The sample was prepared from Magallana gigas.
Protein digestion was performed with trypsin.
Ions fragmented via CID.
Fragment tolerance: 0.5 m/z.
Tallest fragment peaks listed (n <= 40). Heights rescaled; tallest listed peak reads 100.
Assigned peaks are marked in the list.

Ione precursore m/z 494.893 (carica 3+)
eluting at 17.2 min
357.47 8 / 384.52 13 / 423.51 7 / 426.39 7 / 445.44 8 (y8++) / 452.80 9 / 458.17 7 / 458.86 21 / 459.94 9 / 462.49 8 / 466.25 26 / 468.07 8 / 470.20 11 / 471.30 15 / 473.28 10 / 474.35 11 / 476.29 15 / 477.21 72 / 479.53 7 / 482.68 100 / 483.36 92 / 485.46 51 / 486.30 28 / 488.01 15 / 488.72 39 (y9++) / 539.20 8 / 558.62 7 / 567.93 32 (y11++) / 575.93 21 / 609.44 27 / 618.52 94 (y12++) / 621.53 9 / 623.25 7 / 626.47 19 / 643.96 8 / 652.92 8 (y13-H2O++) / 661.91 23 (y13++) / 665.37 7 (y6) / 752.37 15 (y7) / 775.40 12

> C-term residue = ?
Residue: lysine (K).

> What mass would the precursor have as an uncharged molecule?
Result 1481.657 Da; calc: (m/z − 1.00728) × 3.

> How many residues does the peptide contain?
Length: 14 residues.

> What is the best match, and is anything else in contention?
C(cam)STGTSHSYINAGK
Match confidence: 99%

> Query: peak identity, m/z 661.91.
You are looking at y13++ at m/z 661.91, which corresponds to the last 13 residues (STGTSHSYINAGK), charge 2+.

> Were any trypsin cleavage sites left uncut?
None present.

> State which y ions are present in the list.
y6, y7, y8, y9, y11, y12 and y13.

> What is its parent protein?
PH domain-containing protein (CGI_10006556, K1PMU7), residues 414 to 427; it is shared, with other genes numbering 3.